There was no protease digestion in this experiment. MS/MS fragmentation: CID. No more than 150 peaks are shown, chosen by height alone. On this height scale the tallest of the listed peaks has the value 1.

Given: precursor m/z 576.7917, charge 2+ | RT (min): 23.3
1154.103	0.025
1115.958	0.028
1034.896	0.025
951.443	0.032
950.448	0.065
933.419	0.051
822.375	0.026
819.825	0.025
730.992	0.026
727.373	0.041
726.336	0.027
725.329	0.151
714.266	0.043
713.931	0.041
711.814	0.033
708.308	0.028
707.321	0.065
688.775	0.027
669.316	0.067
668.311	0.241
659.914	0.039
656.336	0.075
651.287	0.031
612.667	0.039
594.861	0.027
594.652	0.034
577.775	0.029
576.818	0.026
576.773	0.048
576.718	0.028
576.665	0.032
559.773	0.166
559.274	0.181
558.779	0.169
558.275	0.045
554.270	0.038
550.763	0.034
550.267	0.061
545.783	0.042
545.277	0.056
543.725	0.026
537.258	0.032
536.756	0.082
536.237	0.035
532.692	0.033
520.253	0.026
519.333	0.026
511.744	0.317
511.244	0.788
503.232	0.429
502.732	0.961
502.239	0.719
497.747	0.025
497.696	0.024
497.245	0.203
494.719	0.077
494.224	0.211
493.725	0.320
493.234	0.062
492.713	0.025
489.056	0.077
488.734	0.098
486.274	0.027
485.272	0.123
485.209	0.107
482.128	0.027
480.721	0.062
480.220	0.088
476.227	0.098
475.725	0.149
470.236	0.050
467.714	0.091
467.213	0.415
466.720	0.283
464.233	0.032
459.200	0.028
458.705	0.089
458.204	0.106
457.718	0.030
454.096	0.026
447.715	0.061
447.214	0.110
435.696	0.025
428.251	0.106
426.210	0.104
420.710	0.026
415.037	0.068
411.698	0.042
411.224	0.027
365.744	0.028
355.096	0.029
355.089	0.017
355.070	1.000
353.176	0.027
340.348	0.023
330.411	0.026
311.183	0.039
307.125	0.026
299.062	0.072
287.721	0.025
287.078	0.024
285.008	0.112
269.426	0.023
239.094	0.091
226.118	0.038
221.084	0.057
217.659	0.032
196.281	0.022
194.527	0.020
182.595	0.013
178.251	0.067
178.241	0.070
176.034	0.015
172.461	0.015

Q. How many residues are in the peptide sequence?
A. Peptide length = 12 residues.

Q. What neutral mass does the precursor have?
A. 1151.569 Da, the result of (m/z minus 1.00728) times 2.

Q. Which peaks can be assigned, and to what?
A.
ion	m/z
y4+	428.251
y5+ +G	485.272
y7+ +GN	656.336
y8+ +A	727.373
b3+ +GPR	311.183
b4+ +D	426.210
b5+ +A	497.245
b6+ +G	554.270
b7+ +N	668.311
b8+ +G	725.329
b9++ +P	411.698
b10+ +Q	950.448
b10++	475.725
b11++ +A	511.244
y4-NH3+	411.224
b5-NH3+	480.220
b7-NH3+	651.287
b8-H2O+	707.321
b8-NH3+	708.308
b10-NH3+	933.419
b10-H2O++	466.720
b10-NH3++	467.213
b11-H2O++	502.239
b11-NH3++	502.732
internal-PQ	226.118
b10-NH3++ 13C	467.714
b10++ 13C	476.227
y5+ 13C	486.274
b11-NH3++ 13C	503.232
b11++ 13C	511.744
b7+ 13C	669.316
b8+ 13C	726.336

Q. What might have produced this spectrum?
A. GPRDAGNGPQAL - very strong

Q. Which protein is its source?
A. SH3 domain and tetratricopeptide repeat-containing protein 1 (SH3TC1, Q8TE82), residues 226 to 237.

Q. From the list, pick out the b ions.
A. b3, b4, b5, b6, b7, b8, b9, b10 and b11.

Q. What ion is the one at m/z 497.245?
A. m/z 497.245 represents b5+, namely the first 5 residues (GPRDA), charge 1+.

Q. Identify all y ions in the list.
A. y4, y5, y7 and y8.